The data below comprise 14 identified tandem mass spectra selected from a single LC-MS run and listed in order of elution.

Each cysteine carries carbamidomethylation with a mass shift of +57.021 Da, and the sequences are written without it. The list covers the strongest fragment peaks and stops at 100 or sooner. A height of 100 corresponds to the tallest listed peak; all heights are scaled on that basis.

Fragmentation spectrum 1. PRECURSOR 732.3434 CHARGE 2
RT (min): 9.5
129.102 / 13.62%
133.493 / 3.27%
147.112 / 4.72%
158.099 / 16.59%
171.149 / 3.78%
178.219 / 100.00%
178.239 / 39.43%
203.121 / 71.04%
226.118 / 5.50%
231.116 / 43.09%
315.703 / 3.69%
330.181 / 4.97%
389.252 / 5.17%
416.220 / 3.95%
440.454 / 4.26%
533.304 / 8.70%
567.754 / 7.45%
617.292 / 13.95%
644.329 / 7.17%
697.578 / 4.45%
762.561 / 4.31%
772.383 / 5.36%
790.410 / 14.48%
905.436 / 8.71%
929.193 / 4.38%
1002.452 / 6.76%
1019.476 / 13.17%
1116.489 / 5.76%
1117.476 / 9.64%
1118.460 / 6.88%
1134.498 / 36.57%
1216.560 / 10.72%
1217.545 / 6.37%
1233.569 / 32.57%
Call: MVVDNDEQGSNKK
Match probability: 0.99
Monoisotopic mass: 1462.6722 Da
Annotation: y1 at 147.112; y3 at 389.252; y5 at 533.304; y7 at 790.410; y8 at 905.436; y9 at 1019.476; y10 at 1134.498; y10^2 at 567.754; y11 at 1233.569; y11^2 at 617.292; b2 at 231.116; b3 at 330.181; y1-18 at 129.102; y6-17 at 644.329; y7-18 at 772.383; y9-17 at 1002.452; y10-18 at 1116.489; y10-17 at 1117.476; y11-17 at 1216.560; a2 at 203.121

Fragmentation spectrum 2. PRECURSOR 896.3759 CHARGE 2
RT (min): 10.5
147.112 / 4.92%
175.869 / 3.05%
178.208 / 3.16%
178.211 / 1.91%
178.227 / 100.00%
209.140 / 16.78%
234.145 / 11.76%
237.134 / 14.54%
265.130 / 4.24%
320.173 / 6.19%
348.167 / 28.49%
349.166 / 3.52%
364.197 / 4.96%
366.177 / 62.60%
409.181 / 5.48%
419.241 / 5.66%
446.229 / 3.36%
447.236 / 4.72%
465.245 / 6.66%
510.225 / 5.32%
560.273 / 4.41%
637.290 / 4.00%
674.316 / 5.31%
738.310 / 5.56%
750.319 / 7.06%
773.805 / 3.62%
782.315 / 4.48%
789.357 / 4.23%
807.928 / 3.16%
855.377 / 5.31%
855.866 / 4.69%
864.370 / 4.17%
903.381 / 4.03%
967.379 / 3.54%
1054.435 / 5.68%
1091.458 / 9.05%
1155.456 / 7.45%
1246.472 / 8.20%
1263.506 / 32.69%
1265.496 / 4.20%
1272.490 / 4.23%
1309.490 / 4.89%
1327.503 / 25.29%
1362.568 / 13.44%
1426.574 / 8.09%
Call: EVHVGDSTNDNNM(ox)ESK
Match probability: 0.99
Monoisotopic mass: 1790.7377 Da
Annotation: y1 at 147.112; y2 at 234.145; y4 at 510.225; y6 at 738.310; y8 at 967.379; y10 at 1155.456; y12 at 1327.503; y13 at 1426.574; y14^2 at 782.315; b3 at 366.177; b4 at 465.245; b6 at 637.290; b10 at 1054.435; y8-64 at 903.381; y10-64 at 1091.458; y12-64 at 1263.506; y12-18 at 1309.490; y13-64 at 1362.568; y14-64^2 at 750.319; y14-17^2 at 773.805; b3-18 at 348.167; b4-18 at 447.236; b12-17 at 1265.496; internal VH-28 at 209.140; internal VH at 237.134; internal HVGD at 409.181

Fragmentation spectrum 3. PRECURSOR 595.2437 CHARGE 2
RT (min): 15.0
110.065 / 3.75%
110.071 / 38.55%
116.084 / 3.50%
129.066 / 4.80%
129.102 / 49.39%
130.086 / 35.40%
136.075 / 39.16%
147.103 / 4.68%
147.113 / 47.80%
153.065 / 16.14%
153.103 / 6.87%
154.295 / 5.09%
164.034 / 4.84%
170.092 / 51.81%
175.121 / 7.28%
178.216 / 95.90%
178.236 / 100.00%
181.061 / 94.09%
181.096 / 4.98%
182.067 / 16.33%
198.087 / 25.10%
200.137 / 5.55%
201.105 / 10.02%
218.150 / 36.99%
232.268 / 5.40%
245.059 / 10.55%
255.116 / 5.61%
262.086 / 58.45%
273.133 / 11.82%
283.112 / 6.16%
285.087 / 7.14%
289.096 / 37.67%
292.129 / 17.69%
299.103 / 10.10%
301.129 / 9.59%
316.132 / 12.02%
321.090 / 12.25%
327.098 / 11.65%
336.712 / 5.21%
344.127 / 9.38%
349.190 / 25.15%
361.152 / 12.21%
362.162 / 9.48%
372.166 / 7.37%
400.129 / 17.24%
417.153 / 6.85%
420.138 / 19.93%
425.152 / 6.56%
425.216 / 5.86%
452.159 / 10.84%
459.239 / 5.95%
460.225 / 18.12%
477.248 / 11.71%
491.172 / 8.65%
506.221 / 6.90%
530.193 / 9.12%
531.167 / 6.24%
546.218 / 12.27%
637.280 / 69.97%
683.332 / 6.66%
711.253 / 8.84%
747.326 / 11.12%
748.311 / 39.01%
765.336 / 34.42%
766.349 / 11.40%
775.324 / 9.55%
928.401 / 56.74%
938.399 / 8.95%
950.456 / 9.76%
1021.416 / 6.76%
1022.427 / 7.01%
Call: NM(ox)YQCQMAK
Match probability: 0.99
Monoisotopic mass: 1188.4726 Da
Annotation: y1 at 147.113; y2 at 218.150; y3 at 349.190; y4 at 477.248; y5 at 637.280; y6 at 765.336; y7 at 928.401; b2 at 262.086; b3 at 425.152; y1-18 at 129.102; y1-17 at 130.086; y2-18 at 200.137; y4-18 at 459.239; y4-17 at 460.225; y6-17 at 748.311; b2-64 at 198.087; b2-17 at 245.059; b3-64 at 361.152; internal QCQ at 417.153; internal CQM at 420.138; internal YQC at 452.159; internal CQMA at 491.172; imm Y at 136.075

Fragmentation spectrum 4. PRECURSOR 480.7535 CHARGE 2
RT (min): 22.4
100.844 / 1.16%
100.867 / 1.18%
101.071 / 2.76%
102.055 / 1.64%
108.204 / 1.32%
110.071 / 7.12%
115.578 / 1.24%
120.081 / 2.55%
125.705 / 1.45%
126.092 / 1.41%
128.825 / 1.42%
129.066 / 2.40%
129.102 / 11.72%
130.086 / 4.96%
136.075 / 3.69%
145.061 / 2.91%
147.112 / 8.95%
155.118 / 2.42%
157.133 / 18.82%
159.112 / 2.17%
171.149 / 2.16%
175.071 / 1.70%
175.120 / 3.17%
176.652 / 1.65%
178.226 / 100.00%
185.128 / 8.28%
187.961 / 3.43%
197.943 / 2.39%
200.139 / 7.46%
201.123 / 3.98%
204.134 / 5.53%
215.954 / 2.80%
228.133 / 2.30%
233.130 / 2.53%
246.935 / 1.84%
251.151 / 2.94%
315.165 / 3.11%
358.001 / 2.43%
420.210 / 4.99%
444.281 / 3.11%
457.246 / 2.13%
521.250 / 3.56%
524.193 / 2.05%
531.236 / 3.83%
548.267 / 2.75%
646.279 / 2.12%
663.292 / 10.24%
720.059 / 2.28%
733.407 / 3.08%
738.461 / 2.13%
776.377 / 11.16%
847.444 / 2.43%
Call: ALLDQSEGK
Match probability: 0.99
Monoisotopic mass: 959.4924 Da
Annotation: y1 at 147.112; y2 at 204.134; y4 at 420.210; y5 at 548.267; y6 at 663.292; y7 at 776.377; b2 at 185.128; y1-18 at 129.102; y1-17 at 130.086; y3-18 at 315.165; y5-17 at 531.236; a2 at 157.133; imm Q at 101.071; imm E at 102.055

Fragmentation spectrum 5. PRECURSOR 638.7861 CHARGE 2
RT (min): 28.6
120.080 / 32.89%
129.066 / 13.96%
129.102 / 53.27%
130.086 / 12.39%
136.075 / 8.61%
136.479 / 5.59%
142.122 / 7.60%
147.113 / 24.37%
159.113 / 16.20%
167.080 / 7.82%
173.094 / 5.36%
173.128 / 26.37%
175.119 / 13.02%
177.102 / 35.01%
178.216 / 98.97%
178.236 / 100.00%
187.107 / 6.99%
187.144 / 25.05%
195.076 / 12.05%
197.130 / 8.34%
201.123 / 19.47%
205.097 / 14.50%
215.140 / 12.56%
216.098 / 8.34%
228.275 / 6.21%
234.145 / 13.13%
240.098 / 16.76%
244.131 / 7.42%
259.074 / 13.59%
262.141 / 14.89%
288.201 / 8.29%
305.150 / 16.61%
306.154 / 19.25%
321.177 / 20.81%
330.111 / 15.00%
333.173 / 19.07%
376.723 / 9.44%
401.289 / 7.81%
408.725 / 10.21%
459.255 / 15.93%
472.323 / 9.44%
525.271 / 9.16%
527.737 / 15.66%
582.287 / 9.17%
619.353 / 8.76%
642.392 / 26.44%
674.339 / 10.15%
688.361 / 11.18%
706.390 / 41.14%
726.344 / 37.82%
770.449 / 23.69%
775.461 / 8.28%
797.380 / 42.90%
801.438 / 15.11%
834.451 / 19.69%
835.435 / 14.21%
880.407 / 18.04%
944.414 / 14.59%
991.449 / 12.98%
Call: GFQM(ox)ASGGGFSSK
Match probability: 0.99
Monoisotopic mass: 1275.5554 Da
Annotation: y1 at 147.113; y2 at 234.145; y3 at 321.177; y5 at 525.271; y6 at 582.287; y8 at 726.344; y9 at 797.380; y10 at 944.414; b2 at 205.097; y1-18 at 129.102; y1-17 at 130.086; y11-18^2 at 527.737; a2 at 177.102; internal ASG at 216.098; imm F at 120.080

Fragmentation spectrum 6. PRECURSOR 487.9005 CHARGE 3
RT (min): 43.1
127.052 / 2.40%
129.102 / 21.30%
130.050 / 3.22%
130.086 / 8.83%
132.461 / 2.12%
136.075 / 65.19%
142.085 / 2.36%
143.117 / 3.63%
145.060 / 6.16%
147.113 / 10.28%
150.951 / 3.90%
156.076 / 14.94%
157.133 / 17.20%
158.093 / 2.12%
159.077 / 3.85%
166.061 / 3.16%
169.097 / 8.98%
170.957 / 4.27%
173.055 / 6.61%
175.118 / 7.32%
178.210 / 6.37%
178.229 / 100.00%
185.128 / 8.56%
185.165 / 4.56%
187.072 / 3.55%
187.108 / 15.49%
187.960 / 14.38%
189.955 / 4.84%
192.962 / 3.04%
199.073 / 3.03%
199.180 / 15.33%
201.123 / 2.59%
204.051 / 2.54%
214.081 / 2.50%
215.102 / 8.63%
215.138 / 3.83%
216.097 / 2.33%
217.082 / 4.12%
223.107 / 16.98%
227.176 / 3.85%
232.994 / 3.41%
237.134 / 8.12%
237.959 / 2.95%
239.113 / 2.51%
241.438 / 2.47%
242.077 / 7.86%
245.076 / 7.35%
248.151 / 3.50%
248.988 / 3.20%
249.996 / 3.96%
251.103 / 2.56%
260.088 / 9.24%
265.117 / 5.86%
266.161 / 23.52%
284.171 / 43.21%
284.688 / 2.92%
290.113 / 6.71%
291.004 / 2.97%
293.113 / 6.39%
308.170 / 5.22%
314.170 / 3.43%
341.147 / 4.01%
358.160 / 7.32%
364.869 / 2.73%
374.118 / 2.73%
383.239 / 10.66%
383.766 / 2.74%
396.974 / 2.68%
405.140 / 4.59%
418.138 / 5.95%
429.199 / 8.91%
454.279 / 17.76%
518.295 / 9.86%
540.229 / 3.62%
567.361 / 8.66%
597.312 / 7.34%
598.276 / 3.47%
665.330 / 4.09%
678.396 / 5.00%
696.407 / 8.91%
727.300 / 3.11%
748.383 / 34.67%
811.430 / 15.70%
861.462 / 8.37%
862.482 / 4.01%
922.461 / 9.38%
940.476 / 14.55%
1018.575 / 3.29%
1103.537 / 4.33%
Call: VDGSYEDELAVHK
Match probability: 0.99
Monoisotopic mass: 1460.6783 Da
Annotation: y1 at 147.113; y2 at 284.171; y3 at 383.239; y4 at 454.279; y5 at 567.361; y6 at 696.407; y7 at 811.430; y8 at 940.476; y9 at 1103.537; b2 at 215.102; y1-18 at 129.102; y1-17 at 130.086; y2-18 at 266.161; y6-18 at 678.396; y8-18 at 922.461; b4-18 at 341.147; a2 at 187.108; internal DGS-18 at 242.077; internal DGS at 260.088; internal AVH at 308.170; internal ELA at 314.170; internal DEL at 358.160; internal EDE at 374.118; internal DELA at 429.199; imm Y at 136.075

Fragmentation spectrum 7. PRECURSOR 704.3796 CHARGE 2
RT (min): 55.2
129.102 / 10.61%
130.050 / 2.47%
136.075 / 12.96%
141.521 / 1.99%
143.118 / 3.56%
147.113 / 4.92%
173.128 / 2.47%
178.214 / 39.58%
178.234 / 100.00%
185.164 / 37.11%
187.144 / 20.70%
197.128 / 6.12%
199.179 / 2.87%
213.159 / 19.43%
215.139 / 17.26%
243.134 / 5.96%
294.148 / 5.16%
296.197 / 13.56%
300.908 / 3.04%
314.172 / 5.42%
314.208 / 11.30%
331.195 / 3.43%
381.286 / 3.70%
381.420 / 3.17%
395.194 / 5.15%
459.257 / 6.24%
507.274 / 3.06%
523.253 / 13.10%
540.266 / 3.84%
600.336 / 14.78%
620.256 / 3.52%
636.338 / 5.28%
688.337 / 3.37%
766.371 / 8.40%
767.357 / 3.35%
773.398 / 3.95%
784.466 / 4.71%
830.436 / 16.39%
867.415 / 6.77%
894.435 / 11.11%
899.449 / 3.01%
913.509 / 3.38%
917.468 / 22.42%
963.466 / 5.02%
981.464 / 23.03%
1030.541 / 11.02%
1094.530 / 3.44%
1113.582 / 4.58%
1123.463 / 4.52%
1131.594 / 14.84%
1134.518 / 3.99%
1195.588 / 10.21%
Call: VITLSGSNLGATM(ox)K
Match probability: 0.99
Monoisotopic mass: 1406.7439 Da; Protein: Uncharacterized protein At1g63310 (At1g63310, Q9C8T5)
Annotation: y1 at 147.113; y2 at 294.148; y3 at 395.194; y5 at 523.253; y6 at 636.338; y9 at 894.435; y10 at 981.464; y12 at 1195.588; b2 at 213.159; b3 at 314.208; y1-18 at 129.102; y3-64 at 331.195; y5-64 at 459.257; y9-64 at 830.436; y10-64 at 917.468; y10-18 at 963.466; y12-64 at 1131.594; b3-18 at 296.197; a2 at 185.164

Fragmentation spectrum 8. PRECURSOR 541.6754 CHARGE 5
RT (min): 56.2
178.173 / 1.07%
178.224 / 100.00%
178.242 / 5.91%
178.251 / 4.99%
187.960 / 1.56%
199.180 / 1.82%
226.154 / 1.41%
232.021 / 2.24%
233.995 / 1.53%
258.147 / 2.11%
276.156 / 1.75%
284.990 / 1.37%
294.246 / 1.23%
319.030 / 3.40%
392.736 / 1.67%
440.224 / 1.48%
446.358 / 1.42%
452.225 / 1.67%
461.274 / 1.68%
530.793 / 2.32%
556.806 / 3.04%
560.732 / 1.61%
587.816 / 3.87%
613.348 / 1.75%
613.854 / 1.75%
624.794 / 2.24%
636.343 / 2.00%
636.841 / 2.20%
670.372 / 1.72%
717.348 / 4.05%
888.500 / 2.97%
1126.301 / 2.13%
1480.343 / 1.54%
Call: GKHEKPKPWDDDPNIDRWTIEK
Match probability: 0.90
Monoisotopic mass: 2703.3405 Da
Annotation: y2 at 276.156; y8^2 at 530.793; y9^2 at 587.816; y10^2 at 636.343; b4 at 452.225; b11^3 at 440.224; b12^2 at 717.348; y2-18 at 258.147; y10^2 M+1 at 636.841

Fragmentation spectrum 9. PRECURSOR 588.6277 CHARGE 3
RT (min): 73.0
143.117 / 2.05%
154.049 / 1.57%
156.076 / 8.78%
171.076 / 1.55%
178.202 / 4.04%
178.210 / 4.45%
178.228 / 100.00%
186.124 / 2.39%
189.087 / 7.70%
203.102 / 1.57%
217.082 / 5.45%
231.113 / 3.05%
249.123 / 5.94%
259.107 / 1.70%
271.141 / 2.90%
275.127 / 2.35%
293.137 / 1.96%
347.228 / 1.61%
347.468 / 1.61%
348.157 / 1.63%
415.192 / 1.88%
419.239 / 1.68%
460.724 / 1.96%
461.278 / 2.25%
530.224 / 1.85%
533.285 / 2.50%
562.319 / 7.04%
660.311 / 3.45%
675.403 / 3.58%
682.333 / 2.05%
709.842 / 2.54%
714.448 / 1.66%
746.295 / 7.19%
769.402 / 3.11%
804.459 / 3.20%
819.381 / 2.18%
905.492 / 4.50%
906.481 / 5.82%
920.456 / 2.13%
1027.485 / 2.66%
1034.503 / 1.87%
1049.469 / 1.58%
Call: SEDGKNDITELTNSLK
Match probability: 0.99
Monoisotopic mass: 1762.8585 Da
Annotation: y3 at 347.228; y5 at 562.319; y6 at 675.403; y8 at 905.492; b2 at 217.082; b7 at 746.295; a2 at 189.087

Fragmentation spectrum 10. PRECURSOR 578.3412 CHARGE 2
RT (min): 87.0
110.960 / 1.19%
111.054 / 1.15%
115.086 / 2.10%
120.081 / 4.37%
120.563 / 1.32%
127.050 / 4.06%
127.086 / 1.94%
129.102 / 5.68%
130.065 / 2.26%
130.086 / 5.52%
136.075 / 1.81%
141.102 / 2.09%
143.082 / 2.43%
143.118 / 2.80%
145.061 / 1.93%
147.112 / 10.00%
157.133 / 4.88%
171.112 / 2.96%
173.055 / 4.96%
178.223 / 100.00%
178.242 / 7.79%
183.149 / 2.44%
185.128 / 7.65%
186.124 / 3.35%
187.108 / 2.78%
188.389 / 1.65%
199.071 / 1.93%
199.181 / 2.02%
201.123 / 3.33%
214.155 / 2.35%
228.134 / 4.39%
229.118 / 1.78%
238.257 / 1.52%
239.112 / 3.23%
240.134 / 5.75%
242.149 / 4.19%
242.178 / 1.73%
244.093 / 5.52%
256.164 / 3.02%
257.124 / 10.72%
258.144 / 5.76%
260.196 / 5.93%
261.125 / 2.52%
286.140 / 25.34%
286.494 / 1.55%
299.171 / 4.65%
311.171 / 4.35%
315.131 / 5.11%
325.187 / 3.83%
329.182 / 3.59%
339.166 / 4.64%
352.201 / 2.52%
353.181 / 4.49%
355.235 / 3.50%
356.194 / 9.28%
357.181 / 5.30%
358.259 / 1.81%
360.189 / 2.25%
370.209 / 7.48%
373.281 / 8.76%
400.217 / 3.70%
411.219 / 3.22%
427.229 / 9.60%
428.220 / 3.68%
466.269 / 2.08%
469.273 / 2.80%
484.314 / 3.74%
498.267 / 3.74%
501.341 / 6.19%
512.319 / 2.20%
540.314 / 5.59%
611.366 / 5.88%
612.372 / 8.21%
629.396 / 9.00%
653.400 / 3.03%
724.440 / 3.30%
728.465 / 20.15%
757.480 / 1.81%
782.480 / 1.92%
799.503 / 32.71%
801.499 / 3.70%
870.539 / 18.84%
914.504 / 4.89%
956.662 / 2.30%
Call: GDLAAVQQILK
Match probability: 0.99
Monoisotopic mass: 1154.6659 Da
Annotation: y1 at 147.112; y2 at 260.196; y3 at 373.281; y4 at 501.341; y5 at 629.396; y6 at 728.465; y7 at 799.503; y8 at 870.539; b2 at 173.055; b3 at 286.140; b4 at 357.181; y1-18 at 129.102; y1-17 at 130.086; y4-17 at 484.314; y5-17 at 612.372; y7-17 at 782.480; b4-18 at 339.166; a2 at 145.061; a3 at 258.144; a4 at 329.182; internal AAV at 242.149; internal LAA at 256.164; internal AVQ at 299.171; internal QIL at 355.235; internal VQQ at 356.194; internal QQI at 370.209; internal AVQQ at 427.229; internal VQQI at 469.273

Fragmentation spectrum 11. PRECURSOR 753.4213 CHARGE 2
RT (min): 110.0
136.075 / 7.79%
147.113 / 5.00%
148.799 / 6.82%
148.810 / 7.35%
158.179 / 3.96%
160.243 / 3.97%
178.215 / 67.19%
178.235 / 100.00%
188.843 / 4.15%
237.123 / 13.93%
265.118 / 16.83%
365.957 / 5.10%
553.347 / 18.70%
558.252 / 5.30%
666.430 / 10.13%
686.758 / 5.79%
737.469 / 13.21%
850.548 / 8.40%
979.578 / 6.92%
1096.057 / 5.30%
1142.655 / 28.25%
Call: TYVYELAIPIAPR
Match probability: 0.99
Monoisotopic mass: 1504.8290 Da
Annotation: y5 at 553.347; y6 at 666.430; y7 at 737.469; y8 at 850.548; y9 at 979.578; y10 at 1142.655; b2 at 265.118; a2 at 237.123; imm Y at 136.075

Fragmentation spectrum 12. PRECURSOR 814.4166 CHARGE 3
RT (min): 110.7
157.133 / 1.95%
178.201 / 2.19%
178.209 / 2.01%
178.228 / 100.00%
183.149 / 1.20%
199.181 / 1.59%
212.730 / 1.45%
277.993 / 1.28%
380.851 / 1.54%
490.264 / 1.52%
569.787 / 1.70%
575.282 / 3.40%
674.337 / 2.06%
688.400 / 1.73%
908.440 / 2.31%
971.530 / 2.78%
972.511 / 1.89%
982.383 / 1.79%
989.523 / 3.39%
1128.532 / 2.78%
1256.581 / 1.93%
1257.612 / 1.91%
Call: KADLLFVDSPVGAGYSFVEGNQK
Match probability: 0.90
Monoisotopic mass: 2440.2274 Da
Annotation: y5 at 575.282; y6 at 674.337; y8 at 908.440; y10 at 1128.532; y12 at 1256.581; b6 at 688.400; b9 at 989.523; b9-18 at 971.530; b9-17 at 972.511

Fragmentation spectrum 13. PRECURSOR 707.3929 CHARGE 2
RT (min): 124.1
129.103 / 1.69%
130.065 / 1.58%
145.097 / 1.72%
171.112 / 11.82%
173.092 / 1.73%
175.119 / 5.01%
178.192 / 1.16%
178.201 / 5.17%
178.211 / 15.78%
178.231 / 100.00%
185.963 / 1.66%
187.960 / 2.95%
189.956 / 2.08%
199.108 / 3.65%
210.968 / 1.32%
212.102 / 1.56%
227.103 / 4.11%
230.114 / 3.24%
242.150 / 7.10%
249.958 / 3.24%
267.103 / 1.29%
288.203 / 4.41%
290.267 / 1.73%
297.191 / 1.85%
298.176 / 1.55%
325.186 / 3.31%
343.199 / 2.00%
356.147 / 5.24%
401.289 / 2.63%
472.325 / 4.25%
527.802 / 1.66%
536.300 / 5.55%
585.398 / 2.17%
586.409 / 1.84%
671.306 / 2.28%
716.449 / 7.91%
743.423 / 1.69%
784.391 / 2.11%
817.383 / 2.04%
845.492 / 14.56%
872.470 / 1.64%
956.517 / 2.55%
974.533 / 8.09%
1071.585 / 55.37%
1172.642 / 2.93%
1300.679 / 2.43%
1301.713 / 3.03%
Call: LGATPEEMLALIR
Match probability: 0.99
Monoisotopic mass: 1412.7697 Da
Annotation: y1 at 175.119; y2 at 288.203; y3 at 401.289; y4 at 472.325; y6 at 716.449; y7 at 845.492; y8 at 974.533; y9 at 1071.585; y9^2 at 536.300; y10 at 1172.642; b2 at 171.112; b3 at 242.150; b4 at 343.199; y8-18 at 956.517; b4-18 at 325.186; internal AT-28 at 145.097; internal AT at 173.092; internal TP at 199.108; internal GAT-18 at 212.102; internal PE at 227.103; internal GAT at 230.114; internal PEE at 356.147; internal PEEMLA at 671.306

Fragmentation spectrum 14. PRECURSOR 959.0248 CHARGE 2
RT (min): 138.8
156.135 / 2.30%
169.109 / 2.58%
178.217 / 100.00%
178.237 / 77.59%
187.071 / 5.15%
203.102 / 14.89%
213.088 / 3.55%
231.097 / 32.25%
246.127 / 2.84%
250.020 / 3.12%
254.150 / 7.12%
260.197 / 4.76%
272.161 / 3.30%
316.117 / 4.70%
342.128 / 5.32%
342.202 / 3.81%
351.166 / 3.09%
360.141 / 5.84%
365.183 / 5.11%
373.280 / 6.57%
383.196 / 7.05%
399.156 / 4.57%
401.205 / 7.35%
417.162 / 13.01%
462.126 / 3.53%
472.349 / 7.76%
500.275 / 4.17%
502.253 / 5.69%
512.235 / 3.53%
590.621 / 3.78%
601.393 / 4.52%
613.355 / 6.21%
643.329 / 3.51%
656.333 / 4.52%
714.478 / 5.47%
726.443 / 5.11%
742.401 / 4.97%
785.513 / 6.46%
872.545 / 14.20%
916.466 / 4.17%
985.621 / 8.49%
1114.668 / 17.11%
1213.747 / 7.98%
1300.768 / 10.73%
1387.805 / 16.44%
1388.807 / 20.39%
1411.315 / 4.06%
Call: TEEGISSVELSALEVLIK
Match probability: 0.99
Monoisotopic mass: 1916.0354 Da
Annotation: y2 at 260.197; y3 at 373.280; y4 at 472.349; y5 at 601.393; y6 at 714.478; y7 at 785.513; y8 at 872.545; y9 at 985.621; y10 at 1114.668; y11 at 1213.747; y12 at 1300.768; y13 at 1387.805; b2 at 231.097; b3 at 360.141; b4 at 417.162; b2-18 at 213.088; b3-18 at 342.128; b4-18 at 399.156; b5-18 at 512.235; a2 at 203.102; internal LSA-18 at 254.150; internal LSA at 272.161; internal EEG at 316.117; internal VEL at 342.202; internal ELSA at 401.205; y13 M+1 at 1388.807

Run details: The biological source of the sample is Arabidopsis thaliana. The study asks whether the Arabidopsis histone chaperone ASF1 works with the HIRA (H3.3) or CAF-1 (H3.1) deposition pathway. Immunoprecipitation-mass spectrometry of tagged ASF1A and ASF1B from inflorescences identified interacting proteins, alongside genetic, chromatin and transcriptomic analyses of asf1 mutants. The digesting enzyme was trypsin. Fragmentation by HCD.